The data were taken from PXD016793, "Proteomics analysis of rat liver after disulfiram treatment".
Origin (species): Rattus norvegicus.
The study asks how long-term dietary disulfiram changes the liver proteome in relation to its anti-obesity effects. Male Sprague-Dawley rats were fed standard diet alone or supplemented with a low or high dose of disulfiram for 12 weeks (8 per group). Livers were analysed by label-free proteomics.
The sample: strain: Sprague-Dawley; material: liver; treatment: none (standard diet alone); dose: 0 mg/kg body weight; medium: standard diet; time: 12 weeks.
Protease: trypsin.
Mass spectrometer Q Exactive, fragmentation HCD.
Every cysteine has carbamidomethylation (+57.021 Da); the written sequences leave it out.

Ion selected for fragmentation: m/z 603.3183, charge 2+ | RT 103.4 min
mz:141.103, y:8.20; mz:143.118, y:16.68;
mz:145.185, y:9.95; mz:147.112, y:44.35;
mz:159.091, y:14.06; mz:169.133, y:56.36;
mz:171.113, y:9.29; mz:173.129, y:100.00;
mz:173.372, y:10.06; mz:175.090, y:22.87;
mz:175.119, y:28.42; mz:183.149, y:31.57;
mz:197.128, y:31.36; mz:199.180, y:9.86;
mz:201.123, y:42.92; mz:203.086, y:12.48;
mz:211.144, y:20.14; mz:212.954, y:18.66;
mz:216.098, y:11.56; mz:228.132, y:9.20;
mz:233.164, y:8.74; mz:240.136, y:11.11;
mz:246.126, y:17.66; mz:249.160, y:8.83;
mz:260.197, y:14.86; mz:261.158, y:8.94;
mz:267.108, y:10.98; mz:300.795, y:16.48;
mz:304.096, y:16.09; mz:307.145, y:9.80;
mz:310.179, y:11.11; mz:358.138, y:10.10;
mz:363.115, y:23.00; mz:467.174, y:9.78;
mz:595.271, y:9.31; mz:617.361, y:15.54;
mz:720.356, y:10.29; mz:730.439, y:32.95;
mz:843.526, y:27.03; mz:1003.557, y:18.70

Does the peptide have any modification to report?
No.

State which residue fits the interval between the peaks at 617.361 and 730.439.
The observed gap, 113.078, agrees with the residue mass of leucine or isoleucine (L/I), 113.084.

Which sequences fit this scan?
1. MACLLNSVGLK 0.90

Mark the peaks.
  147.11 y1
  260.20 y2
  617.36 y6
  730.44 y7
  843.53 y8
  1003.56 y9
  203.09 b2
  363.12 b3
  175.09 a2

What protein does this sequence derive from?
Kynurenine--oxoglutarate transaminase 3 (Kyat3, Q58FK9), residues 353 to 363; the same sequence is also encoded elsewhere (other genes: 1).